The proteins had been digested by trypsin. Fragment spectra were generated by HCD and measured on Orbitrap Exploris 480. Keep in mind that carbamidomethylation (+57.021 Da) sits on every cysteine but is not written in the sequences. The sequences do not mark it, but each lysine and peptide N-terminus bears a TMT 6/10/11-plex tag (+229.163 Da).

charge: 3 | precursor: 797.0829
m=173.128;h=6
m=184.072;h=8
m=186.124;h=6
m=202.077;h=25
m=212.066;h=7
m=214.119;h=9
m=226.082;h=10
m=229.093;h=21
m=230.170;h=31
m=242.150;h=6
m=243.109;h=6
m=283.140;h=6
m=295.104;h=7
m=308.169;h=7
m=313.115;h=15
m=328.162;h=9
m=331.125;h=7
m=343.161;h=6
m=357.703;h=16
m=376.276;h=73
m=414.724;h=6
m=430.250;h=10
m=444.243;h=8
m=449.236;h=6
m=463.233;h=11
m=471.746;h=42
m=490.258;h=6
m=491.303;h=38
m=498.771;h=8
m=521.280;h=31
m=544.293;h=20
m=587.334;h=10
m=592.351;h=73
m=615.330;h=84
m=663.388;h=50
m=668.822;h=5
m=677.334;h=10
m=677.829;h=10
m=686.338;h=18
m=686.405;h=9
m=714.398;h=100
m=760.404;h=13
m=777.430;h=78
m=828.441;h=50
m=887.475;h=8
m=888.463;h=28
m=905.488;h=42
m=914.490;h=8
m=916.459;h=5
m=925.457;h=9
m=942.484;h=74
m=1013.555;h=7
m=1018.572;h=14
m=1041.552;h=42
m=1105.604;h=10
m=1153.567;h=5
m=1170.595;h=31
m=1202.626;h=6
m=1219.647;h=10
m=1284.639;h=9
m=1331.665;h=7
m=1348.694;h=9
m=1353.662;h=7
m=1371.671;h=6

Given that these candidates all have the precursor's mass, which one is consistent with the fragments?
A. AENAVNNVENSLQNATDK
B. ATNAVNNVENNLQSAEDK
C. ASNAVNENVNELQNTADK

It's A: AENAVNNVENSLQNATDK.

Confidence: secure
Peak labels: 714.398: b5; 615.330: b4; 777.430: y5; 942.484: b7; 376.276: y1; 592.351: y3; 663.388: y4; 828.441: b6; 1041.552: b8; 905.488: y6; 491.303: y2; 230.170: whole tag; 1170.595: b9; 888.463: y6-NH3; 229.093: int. NN; 544.293: b3; 313.115: int. ENS-H2O; 1018.572: y7; 760.404: y5-NH3; 1219.647: y9; 1105.604: y8; 587.334: a4; 430.250: b2; 328.162: int. VNN; 1284.639: b10; 1348.694: y10; 686.405: a5; 925.457: b7-NH3; 214.119: int. VN; 444.243: y6-H2O 2+; 887.475: y6-H2O; 914.490: a7; 1353.662: b11-H2O; 1331.665: y10-NH3; 331.125: int. ENS; 1013.555: a8; 1202.626: y9-NH3; 243.109: int. QN; 1371.671: b11; 343.161: int. NVE; 186.124: int. VN-CO; 242.150: int. LQ; 1153.567: b9-NH3